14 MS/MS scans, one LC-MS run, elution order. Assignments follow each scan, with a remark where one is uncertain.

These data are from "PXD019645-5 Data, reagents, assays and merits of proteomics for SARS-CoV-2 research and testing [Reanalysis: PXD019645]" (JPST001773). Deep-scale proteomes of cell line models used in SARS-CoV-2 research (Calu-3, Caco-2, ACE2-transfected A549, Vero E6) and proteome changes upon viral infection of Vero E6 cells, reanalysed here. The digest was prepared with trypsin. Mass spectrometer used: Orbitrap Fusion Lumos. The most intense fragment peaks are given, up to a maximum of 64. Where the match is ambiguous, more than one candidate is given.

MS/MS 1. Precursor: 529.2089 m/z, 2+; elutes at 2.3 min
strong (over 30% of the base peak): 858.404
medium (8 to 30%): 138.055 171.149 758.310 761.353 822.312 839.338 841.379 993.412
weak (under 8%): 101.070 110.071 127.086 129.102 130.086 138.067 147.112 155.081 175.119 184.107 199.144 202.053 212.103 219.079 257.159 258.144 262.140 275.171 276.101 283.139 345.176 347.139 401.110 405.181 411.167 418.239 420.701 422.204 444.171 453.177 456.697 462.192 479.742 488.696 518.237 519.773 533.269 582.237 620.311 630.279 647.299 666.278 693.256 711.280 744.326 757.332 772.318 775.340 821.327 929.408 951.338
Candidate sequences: {"AM(ox)QEC(cam)M(ox)QK": 0.99}
Modifications: oxidation on M2, carbamidomethylation on C5 and oxidation on M6; Elemental formula: C39H68N12O16S3; Bonds covered: 6 of 7; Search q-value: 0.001
Fragment matches: 101.070 immonium Q, 129.102 y(1)-18, 130.086 y(1)-17, 147.112 y(1), 155.081 b(2)-64, 219.079 b(2), 257.159 y(2)-18, 258.144 y(2)-17, 275.171 y(2), 283.139 b(3)-64, 347.139 b(3), 405.181 y(3)-17, 411.167 y(6)-18^2, 422.204 y(3), 518.237 y(4)-64, 582.237 y(4), 711.280 y(5), 775.340 y(6)-64, 821.327 y(6)-18, 822.312 y(6)-17, 839.338 y(6)
Probably co-isolated: VVPNNDKDR, charge 2, m/z 528.78; its peaks: 175.119 y(1), 199.144 b(2), 418.239 y(3), 533.269 y(4), 761.353 y(6), 858.404 y(7)

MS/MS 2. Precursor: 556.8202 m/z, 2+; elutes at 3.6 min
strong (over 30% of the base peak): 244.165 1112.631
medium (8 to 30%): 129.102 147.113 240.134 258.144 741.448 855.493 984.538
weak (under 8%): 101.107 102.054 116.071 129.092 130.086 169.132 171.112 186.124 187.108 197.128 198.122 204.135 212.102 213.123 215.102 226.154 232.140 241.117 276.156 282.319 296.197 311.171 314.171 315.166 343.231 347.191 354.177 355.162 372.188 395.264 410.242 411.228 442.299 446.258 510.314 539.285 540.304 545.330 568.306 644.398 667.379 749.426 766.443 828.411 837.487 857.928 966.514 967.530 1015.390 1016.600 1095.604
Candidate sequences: {"KENPVVVAEK": 0.99}
Modifications: none; Elemental formula: C49H85N13O16; Bonds covered: 9 of 9; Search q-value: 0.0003
Fragment matches: 101.107 a(1), 102.054 immonium E, 129.102 y(1)-18, 130.086 y(1)-17, 147.113 y(1), 240.134 b(2)-18, 241.117 b(2)-17, 258.144 b(2), 276.156 y(2), 296.197 int(PVV), 311.171 int(NPV), 347.191 y(3), 354.177 b(3)-18, 355.162 b(3)-17, 372.188 b(3), 395.264 int(PVVV), 410.242 b(8)-18^2, 446.258 y(4), 545.330 y(5), 568.306 b(5), 644.398 y(6), 667.379 b(6), 741.448 y(7), 749.426 b(7)-17, 766.443 b(7), 837.487 b(8), 855.493 y(8), 966.514 b(9), 984.538 y(9), 1112.631 parent

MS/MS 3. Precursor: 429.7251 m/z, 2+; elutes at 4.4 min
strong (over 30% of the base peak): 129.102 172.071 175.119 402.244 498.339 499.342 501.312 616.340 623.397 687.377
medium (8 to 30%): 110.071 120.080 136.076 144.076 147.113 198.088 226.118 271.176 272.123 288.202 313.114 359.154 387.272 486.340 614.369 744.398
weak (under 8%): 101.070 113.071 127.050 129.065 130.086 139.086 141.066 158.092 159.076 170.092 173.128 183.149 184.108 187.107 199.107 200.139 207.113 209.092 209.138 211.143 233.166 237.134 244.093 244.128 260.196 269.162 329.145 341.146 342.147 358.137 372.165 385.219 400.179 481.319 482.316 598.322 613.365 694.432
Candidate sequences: {"NQDVNLR": 0.99}
Modifications: none; Elemental formula: C34H59N13O13; Bonds covered: 6 of 6; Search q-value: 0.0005
Fragment matches: 101.070 immonium Q, 158.092 y(1)-17, 175.119 y(1), 271.176 y(2)-17, 288.202 y(2), 329.145 int(DVN), 358.137 b(3), 385.219 y(3)-17, 402.244 y(3), 501.312 y(4), 616.340 y(5), 744.398 y(6)

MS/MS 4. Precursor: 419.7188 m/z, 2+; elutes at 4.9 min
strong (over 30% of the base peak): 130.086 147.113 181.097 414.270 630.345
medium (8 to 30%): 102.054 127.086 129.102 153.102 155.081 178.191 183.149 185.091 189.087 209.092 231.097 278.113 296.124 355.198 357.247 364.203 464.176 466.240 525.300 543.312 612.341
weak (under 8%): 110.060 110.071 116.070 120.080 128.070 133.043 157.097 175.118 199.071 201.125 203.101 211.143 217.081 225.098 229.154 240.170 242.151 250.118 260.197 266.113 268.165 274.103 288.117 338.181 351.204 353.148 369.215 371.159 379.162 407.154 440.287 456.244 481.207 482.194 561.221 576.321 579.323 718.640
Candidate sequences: {"(pyro)-QSPEGLPK": 0.80, "(pyro)-QSPEGPLK": 0.15}
The order of two neighbouring residues is in doubt.
Fragment matches for the first candidate: 102.054 immonium E, 129.102 y(1)-18, 130.086 y(1)-17, 147.113 y(1), 199.071 b(2), 268.165 int(GLP), 278.113 b(3)-18, 296.124 b(3), 355.198 y(7)-18^2, 357.247 y(3), 364.203 y(7)^2, 371.159 int(SPEG), 407.154 b(4)-18, 414.270 y(4), 464.176 b(5)-18, 525.300 y(5)-18, 543.312 y(5)

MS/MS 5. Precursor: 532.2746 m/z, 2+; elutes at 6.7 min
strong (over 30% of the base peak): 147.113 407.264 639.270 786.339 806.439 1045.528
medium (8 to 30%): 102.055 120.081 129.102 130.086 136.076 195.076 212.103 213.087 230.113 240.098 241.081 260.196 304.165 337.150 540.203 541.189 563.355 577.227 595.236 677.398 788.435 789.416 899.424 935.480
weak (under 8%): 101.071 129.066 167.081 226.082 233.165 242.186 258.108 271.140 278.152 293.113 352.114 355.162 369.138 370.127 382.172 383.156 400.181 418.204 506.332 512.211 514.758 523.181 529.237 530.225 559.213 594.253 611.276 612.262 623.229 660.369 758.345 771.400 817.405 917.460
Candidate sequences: {"QEENGVFIK": 0.99}
Modifications: none; Elemental formula: C47H74N12O16; Bonds covered: 8 of 8; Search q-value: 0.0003
Fragment matches: 101.071 a(1), 102.055 immonium E, 120.081 immonium F, 129.102 y(1)-18, 130.086 y(1)-17, 147.113 y(1), 230.113 a(2), 240.098 b(2)-18, 241.081 b(2)-17, 242.186 y(2)-18, 258.108 b(2), 260.196 y(2), 271.140 int(NGV), 304.165 int(GVF), 369.138 b(3)-18, 370.127 b(3)-17, 400.181 int(ENGV), 407.264 y(3), 418.204 int(NGVF), 506.332 y(4), 540.203 b(5)-18, 541.189 b(5)-17, 563.355 y(5), 639.270 b(6)-18, 660.369 y(6)-17, 677.398 y(6), 786.339 b(7)-18, 788.435 y(7)-18, 789.416 y(7)-17, 806.439 y(7), 899.424 b(8)-18, 935.480 y(8)

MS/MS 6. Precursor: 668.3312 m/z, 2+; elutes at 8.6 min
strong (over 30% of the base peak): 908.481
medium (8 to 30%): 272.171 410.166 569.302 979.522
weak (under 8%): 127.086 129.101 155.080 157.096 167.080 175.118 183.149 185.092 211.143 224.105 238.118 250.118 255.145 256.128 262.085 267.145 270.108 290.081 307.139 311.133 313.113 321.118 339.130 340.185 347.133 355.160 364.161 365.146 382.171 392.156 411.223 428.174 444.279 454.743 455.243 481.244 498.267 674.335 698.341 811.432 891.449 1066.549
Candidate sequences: {"DGPSAPLEAPEPR": 0.99}
Modifications: none; Elemental formula: C57H90N16O21; Bonds covered: 9 of 12; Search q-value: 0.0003
Fragment matches: 127.086 int(GP-28), 155.080 int(GP), 157.096 int(PS-28), 167.080 int(PS-18), 175.118 y(1), 183.149 int(PL-28), 185.092 int(PS), 211.143 int(PL), 238.118 int(PSA-18), 255.145 y(2)-17, 256.128 int(PSA), 270.108 b(3), 272.171 y(2), 339.130 b(4)-18, 340.185 int(PLE), 410.166 b(5)-18, 411.223 int(APLE), 428.174 b(5), 454.743 y(8)^2, 455.243 y(8)^2 iso1, 481.244 y(4)-17, 498.267 y(4), 569.302 y(5), 698.341 y(6), 811.432 y(7), 891.449 y(8)-17, 908.481 y(8), 979.522 y(9), 1066.549 y(10)

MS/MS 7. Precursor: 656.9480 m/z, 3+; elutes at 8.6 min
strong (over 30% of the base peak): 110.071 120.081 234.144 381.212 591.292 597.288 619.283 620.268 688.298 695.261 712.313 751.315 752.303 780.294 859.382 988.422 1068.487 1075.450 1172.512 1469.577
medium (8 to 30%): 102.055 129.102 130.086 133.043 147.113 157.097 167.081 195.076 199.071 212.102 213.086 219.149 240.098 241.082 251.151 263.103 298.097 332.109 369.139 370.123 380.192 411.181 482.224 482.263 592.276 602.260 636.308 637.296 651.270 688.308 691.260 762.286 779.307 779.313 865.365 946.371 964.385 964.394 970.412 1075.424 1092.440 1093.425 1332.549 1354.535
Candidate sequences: {"QEELHC(cam)PSEFDDTFSK": 0.99}
Modifications: carbamidomethylation on C6; Elemental formula: C84H121N21O32S; Bonds covered: 11 of 15; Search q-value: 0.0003
Fragment matches: 102.055 immonium E, 110.071 immonium H, 120.081 immonium F, 129.102 y(1)-18, 130.086 y(1)-17, 133.043 immonium C(cam), 147.113 y(1), 234.144 y(2), 240.098 b(2)-18, 241.082 b(2)-17, 251.151 int(LH), 263.103 int(FD), 298.097 int(HC(cam)), 332.109 int(DDT), 369.139 b(3)-18, 370.123 b(3)-17, 380.192 int(ELH), 381.212 y(3), 411.181 int(LHC(cam)), 482.224 b(4)-18, 482.263 y(4), 597.288 y(5), 619.283 b(5)-18, 620.268 b(5)-17, 637.296 b(5), 651.270 parent-17^3, 691.260 int(PSEFDD), 712.313 y(6), 779.313 b(6)-18, 780.294 b(6)-17, 859.382 y(7), 964.385 b(8)-17, 970.412 y(8)-18, 988.422 y(8), 1075.450 y(9), 1092.440 b(9)-18, 1093.425 b(9)-17, 1172.512 y(10), 1332.549 y(11), 1354.535 b(11)-18

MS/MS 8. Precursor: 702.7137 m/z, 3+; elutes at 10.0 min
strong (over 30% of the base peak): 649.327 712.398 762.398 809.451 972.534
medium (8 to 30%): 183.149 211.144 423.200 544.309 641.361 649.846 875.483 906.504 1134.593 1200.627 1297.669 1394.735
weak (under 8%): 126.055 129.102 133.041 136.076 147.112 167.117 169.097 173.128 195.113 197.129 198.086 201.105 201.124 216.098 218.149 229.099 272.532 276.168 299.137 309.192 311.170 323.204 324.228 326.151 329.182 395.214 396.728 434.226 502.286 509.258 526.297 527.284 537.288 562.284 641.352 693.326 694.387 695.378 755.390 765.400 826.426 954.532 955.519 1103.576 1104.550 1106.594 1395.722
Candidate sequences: {"KSLSQPAPPPMPILSQSEAK": 0.99}
Modifications: none; Elemental formula: C93H156N24O29S; Bonds covered: 13 of 19; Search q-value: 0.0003
Fragment matches: 129.102 y(1)-18, 147.112 y(1), 167.117 int(PP-28), 169.097 int(PA), 183.149 int(PI-28), 195.113 int(PP), 198.086 int(SQ-18), 201.105 int(PM-28), 201.124 y(2)-17, 211.144 int(PI), 216.098 int(SQ), 218.149 y(2), 229.099 int(PM), 324.228 int(PIL), 326.151 int(PPM), 329.182 y(3)-18, 434.226 y(4), 502.286 b(10)^2, 526.297 b(5)-18, 527.284 b(5)-17, 544.309 b(5), 562.284 y(5), 641.361 b(6), 694.387 b(7)-18, 695.378 b(7)-17, 712.398 b(7), 762.398 y(7), 809.451 b(8), 875.483 y(8), 906.504 b(9), 954.532 y(9)-18, 972.534 y(9), 1103.576 y(10), 1106.594 a(11), 1134.593 b(11), 1200.627 y(11), 1297.669 y(12), 1394.735 y(13)

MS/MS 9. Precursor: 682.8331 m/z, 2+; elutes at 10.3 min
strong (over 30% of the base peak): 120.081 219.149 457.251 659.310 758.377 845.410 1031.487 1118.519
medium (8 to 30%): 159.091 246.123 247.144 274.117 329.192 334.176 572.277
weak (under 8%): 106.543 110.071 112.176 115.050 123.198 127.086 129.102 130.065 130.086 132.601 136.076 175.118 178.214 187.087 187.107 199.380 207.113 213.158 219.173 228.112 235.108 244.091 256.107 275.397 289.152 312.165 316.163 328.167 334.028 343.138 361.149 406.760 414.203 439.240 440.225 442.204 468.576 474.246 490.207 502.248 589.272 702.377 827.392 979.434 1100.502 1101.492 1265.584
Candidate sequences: {"VFSWSVSDQPGR": 0.99}
Modifications: none; Elemental formula: C61H89N17O19; Bonds covered: 10 of 11; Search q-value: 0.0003
Fragment matches: 120.081 immonium F, 159.091 immonium W, 175.118 y(1), 187.107 int(SV), 207.113 int(FS-28), 219.149 a(2), 235.108 int(FS), 244.091 int(DQ), 246.123 int(SW-28), 247.144 b(2), 256.107 int(SW-18), 274.117 int(SW), 312.165 y(3)-17, 316.163 b(3)-18, 329.192 y(3), 334.176 b(3), 343.138 int(SWS-18), 361.149 int(SWS), 414.203 y(8)-18^2, 439.240 y(4)-18, 440.225 y(4)-17, 457.251 y(4), 502.248 b(4)-18, 572.277 y(5), 589.272 b(5)-18, 659.310 y(6), 758.377 y(7), 827.392 y(8)-18, 845.410 y(8), 1031.487 y(9), 1100.502 y(10)-18, 1101.492 y(10)-17, 1118.519 y(10), 1265.584 y(11)

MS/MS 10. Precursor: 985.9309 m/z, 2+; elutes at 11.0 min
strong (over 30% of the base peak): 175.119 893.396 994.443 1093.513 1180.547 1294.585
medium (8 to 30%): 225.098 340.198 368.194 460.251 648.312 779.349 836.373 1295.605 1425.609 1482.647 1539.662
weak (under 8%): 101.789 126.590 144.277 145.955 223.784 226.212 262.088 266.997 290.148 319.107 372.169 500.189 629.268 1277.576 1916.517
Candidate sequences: {"LGGGM(ox)GGMNSVTGGMGMGLDR": 0.99}
Modifications: oxidation on M5; Elemental formula: C76H131N25O28S4; Bonds covered: 13 of 20; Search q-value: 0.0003
Fragment matches: 175.119 y(1), 290.148 y(2), 319.107 int(GGGM(ox)), 368.194 b(5)-64, 460.251 y(4), 648.312 y(6), 779.349 y(7), 836.373 y(8), 893.396 y(9), 994.443 y(10), 1093.513 y(11), 1180.547 y(12), 1294.585 y(13), 1482.647 y(15), 1539.662 y(16)

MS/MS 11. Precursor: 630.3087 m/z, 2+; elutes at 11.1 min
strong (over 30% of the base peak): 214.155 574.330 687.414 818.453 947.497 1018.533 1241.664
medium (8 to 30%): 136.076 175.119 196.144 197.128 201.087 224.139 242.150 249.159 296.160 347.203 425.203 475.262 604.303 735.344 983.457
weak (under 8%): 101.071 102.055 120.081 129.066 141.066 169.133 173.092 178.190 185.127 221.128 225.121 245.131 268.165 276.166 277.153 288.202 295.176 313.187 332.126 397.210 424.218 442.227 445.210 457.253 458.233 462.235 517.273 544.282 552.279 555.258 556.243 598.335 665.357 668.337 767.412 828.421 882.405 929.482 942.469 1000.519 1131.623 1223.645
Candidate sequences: {"YLTFMSGEVGR": 0.90}
Modifications: none; Elemental formula: C56H86N14O17S; Bonds covered: 6 of 10; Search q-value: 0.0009
Fragment matches: 102.055 immonium E, 120.081 immonium F, 136.076 immonium Y, 175.119 y(1), 249.159 a(2), 277.153 b(2), 517.273 y(5), 604.303 y(6), 735.344 y(7), 882.405 y(8), 983.457 y(9)

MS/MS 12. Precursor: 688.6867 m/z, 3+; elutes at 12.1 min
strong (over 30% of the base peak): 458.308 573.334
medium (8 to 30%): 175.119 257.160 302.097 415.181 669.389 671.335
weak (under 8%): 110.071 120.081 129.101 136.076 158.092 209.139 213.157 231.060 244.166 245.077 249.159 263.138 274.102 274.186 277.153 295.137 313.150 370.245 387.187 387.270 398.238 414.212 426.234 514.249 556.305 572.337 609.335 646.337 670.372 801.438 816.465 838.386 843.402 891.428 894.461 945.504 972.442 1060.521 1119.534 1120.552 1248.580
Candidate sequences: {"IYLYHNSLDEFPTNLPK": 0.99}
Modifications: none; Elemental formula: C97H142N22O28; Bonds covered: 8 of 16; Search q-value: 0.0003
Fragment matches: 110.071 immonium H, 120.081 immonium F, 129.101 y(1)-18, 136.076 immonium Y, 244.166 y(2), 249.159 a(2), 277.153 b(2), 572.337 y(5), 669.389 y(6), 816.465 y(7), 891.428 b(7), 894.461 y(15)^2, 945.504 y(8), 1060.521 y(9), 1119.534 b(9), 1248.580 b(10)

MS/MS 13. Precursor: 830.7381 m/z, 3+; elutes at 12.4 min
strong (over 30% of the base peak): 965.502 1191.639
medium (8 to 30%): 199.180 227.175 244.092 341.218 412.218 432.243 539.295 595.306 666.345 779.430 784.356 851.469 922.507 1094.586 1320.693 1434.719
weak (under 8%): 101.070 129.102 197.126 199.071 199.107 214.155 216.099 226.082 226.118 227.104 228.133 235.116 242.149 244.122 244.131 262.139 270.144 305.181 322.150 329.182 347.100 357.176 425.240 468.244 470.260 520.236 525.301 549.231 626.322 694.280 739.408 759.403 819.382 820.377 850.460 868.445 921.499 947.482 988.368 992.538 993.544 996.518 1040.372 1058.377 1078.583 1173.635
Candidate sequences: {"ATM(ox)QTYC(cam)DAILQIPELSPHSAK": 0.90}
Modifications: oxidation on M3 and carbamidomethylation on C7; Elemental formula: C107H172N28O36S2; Bonds covered: 9 of 21; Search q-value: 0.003
Fragment matches: 101.070 immonium Q, 129.102 y(1)-18, 305.181 y(3), 322.150 int(SPH), 347.100 int(C(cam)DA), 468.244 int(QIPE), 539.295 y(5), 549.231 b(5), 595.306 y(11)-17^2, 626.322 y(6), 694.280 b(6)-18, 739.408 y(7), 868.445 y(8), 947.482 y(9)-18, 965.502 y(9), 1040.372 b(9)-18, 1058.377 b(9), 1078.583 y(10)

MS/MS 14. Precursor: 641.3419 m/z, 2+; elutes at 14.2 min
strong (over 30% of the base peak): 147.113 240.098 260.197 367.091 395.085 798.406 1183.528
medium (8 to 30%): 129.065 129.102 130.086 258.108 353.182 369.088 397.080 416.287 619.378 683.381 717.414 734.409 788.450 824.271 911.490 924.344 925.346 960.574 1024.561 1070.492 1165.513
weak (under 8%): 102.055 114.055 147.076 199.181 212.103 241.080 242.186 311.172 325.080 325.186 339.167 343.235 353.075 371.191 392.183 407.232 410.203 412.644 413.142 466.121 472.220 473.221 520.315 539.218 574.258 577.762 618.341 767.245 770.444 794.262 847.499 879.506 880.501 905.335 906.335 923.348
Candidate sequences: {"EQLIDYLM(ox)LK": 0.99}
Modifications: oxidation on M8; Elemental formula: C58H96N12O18S; Bonds covered: 8 of 9; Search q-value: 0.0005
Fragment matches: 102.055 a(1), 129.102 y(1)-18, 130.086 y(1)-17, 147.113 y(1), 240.098 b(2)-18, 241.080 b(2)-17, 242.186 y(2)-18, 258.108 b(2), 260.197 y(2), 343.235 y(3)-64, 353.182 b(3)-18, 371.191 b(3), 392.183 int(IDY), 407.232 y(3), 520.315 y(4), 539.218 int(DYLM(ox)), 619.378 y(5)-64, 683.381 y(5), 734.409 y(6)-64, 798.406 y(6), 911.490 y(7), 960.574 y(8)-64